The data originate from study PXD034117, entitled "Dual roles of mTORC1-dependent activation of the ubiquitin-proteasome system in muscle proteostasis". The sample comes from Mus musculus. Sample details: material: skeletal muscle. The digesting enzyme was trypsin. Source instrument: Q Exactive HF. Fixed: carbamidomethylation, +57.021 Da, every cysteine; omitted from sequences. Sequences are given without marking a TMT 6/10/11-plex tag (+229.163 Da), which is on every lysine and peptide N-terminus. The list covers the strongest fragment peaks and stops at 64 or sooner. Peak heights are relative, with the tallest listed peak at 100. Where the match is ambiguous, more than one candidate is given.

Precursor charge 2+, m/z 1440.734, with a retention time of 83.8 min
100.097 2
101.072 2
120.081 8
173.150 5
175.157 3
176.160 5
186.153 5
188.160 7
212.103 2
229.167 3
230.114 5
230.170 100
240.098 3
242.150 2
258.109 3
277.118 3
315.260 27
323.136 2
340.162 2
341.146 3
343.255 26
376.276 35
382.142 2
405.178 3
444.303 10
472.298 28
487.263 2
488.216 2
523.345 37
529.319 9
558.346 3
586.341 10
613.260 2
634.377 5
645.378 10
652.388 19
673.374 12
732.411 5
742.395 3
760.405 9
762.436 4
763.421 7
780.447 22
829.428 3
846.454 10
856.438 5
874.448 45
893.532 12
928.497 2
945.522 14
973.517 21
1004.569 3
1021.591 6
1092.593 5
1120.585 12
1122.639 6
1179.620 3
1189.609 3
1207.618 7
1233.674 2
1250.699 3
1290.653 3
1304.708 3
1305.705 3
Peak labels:
ion	m/z
y(1)	376.276
y(2)	523.345
y(3)	652.388
y(4)	780.447
y(5)	893.532
y(6)	1021.591
y(7)	1122.639
y(8)	1250.699
b(1)	343.255
b(2)	472.298
b(3)	529.319
b(4)	586.341
b(5)	673.374
b(6)	760.405
b(7)	874.448
b(8)	973.517
b(9)	1120.585
b(10)	1207.618
y(3)-18	634.377
y(4)-18	762.436
y(4)-17	763.421
y(6)-17	1004.569
y(8)-17	1233.674
b(6)-18	742.395
b(7)-18	856.438
b(10)-18	1189.609
b(11)-64	1290.653
a(1)	315.260
a(2)	444.303
a(4)	558.346
a(5)	645.378
a(6)	732.411
a(7)	846.454
a(8)	945.522
a(9)	1092.593
a(10)	1179.620
internal-QT-18	212.103
internal-QT	230.114
internal-EQ-18	240.098
internal-QI	242.150
internal-EQ	258.109
internal-FE	277.118
internal-FSM(ox)	382.142
internal-FEQ	405.178
Imm-Q	101.072
Imm-F	120.081
cleaved tag	230.170
Likeliest peptide: IEGGSSNVFSM(ox)FEQTQIQEFK [confident, 99%]
Mods: oxidation on M11
Share of listed intensity explained: 91%